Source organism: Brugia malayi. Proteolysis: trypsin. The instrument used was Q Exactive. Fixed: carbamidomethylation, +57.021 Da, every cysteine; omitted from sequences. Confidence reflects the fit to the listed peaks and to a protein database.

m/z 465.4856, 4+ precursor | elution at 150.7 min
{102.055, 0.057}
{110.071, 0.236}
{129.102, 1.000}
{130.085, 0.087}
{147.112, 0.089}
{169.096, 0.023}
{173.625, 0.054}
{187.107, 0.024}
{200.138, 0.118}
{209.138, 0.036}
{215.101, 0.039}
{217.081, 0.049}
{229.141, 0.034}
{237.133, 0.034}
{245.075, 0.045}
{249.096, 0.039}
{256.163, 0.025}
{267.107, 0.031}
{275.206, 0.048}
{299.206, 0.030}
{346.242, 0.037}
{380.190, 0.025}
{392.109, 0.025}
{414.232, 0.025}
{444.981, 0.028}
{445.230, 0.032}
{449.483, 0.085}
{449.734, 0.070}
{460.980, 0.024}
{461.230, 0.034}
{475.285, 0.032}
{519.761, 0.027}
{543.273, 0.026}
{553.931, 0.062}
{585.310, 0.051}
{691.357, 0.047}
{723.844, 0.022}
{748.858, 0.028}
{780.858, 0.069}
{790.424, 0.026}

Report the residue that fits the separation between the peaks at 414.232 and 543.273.
The peaks are 129.041 apart, matching glutamate (E) with residue mass 129.043.

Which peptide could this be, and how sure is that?
AKVDEM[Oxidation]LEHVTDEAKK
P(correct): 0.99

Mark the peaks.
imm. E at 102.055, imm. H at 110.071, y(1)-H2O at 129.102, y(1)-NH3 at 130.085, y(1) at 147.112, y(3) 2+ at 173.625, VD-CO internal at 187.107, b(2) at 200.138, HV-CO internal at 209.138, VD internal at 215.101, TD internal at 217.081, y(4)-H2O 2+ at 229.141, HV internal at 237.133, DE internal at 245.075, EH-H2O internal at 249.096, EH internal at 267.107, y(2) at 275.206, b(3) at 299.206, y(3) at 346.242, LEH internal at 380.190, DEM[Oxidation] internal at 392.109, b(4) at 414.232, prec-CH4SO 4+ at 449.483, prec-CH4SO 4+ isotope at 449.734, prec-H2O 4+ at 460.980, prec-NH3 4+ at 461.230, y(4) at 475.285, y(9)-H2O 2+ at 519.761, b(5) at 543.273, y(14) 3+ at 553.931, y(10) 2+ at 585.310, y(6) at 691.357, y(13)-CH4SO 2+ at 748.858, y(13) 2+ at 780.858, y(7) at 790.424

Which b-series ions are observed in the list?
b2, b3, b4 and b5.

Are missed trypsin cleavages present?
Yes, 2; the enzyme did not cut after K2 and K15.

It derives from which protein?
Polyprotein allergen nematode domain-containing protein (Bma-npa-1, A0A4E9FPK7), residues 712 to 727 (shared; other genes: 2).

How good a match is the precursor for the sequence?
The error is -0.5 ppm, given a calculated m/z of 465.4858.